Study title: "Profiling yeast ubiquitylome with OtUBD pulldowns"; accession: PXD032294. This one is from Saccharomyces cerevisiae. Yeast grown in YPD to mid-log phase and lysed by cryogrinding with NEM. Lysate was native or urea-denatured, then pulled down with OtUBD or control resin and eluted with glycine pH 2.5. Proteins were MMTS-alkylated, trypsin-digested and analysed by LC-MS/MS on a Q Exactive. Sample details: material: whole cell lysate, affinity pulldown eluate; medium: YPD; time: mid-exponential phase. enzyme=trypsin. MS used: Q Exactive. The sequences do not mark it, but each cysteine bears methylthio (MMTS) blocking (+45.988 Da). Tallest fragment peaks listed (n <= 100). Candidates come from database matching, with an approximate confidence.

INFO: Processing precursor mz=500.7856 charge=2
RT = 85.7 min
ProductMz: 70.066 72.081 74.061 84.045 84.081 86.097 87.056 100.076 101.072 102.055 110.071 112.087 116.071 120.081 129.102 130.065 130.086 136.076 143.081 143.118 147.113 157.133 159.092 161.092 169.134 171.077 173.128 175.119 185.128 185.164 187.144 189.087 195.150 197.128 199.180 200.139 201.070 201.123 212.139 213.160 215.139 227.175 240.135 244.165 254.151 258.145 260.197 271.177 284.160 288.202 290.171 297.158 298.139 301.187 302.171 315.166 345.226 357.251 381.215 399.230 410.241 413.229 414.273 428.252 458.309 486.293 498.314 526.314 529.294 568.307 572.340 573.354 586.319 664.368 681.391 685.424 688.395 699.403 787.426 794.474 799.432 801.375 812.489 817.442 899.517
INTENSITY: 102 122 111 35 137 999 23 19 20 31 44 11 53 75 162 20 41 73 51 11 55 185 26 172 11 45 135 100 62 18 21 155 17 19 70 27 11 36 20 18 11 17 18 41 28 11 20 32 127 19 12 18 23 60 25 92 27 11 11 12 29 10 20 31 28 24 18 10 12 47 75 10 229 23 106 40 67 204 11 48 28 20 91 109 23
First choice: TSLPEVQVK, probability 0.70; alternatively anything else, probability 0.30
Observed mass: 999.557 Da
Fragment matches: 70.066 = imm. P; 72.081 = imm. V; 74.061 = a1; 84.045 = imm. E-H2O; 84.081 = imm. K-NH3; 86.097 = imm. L/I; 101.072 = imm. Q; 102.055 = imm. E; 129.102 = y1-H2O; 130.086 = y1-NH3; 147.113 = y1; 161.092 = a2; 171.077 = b2-H2O; 173.128 = internal SL-CO; 189.087 = b2; 201.123 = internal SL; 284.160 = b3-H2O; 302.171 = b3; 381.215 = b4-H2O; 681.391 = y6-H2O; 699.403 = y6; 794.474 = y7-H2O; 812.489 = y7; 899.517 = y8
Looks chimeric with: AIETELGLR (2+), giving 175.119 = y1; 185.128 = b2; 288.202 = y2; 345.226 = y3; 458.309 = y4; 688.395 = y6; 817.442 = y7